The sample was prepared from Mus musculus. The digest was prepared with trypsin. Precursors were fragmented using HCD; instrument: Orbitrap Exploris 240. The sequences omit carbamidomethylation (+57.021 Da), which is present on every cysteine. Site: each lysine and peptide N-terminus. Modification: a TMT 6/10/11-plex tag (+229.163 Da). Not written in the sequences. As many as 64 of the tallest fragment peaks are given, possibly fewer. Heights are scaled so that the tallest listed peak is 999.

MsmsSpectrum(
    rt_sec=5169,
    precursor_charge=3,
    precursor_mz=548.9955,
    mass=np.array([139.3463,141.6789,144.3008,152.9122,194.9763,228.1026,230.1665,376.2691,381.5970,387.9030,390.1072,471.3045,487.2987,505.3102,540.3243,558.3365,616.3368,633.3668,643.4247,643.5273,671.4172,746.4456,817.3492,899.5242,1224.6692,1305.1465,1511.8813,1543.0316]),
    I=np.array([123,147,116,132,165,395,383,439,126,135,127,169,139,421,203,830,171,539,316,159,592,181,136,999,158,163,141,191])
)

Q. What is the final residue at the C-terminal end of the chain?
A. Lysine, written K.

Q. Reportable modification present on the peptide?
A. No, nothing to report.

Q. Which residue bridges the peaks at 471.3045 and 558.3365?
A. It works out to 87.0320, which fits serine (S) (residue mass 87.0320).

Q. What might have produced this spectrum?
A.
1) IQSLLDIQEK (0.99)

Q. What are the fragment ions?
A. tag ion 230.1665, y1+ 376.2691, b2+ 471.3045, y2-H2O+ 487.2987, y2+ 505.3102, b3-H2O+ 540.3243, b3+ 558.3365, y3-NH3+ 616.3368, y3+ 633.3668, a4+ 643.4247, b4+ 671.4172, y4+ 746.4456, b6+ 899.5242

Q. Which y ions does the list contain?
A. y1, y2, y3 and y4.

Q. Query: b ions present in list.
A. b2, b3, b4 and b6.

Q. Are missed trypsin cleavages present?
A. Zero.

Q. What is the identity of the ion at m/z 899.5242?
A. m/z 899.5242: b6+, the first 6 residues (IQSLLD), charge 1+.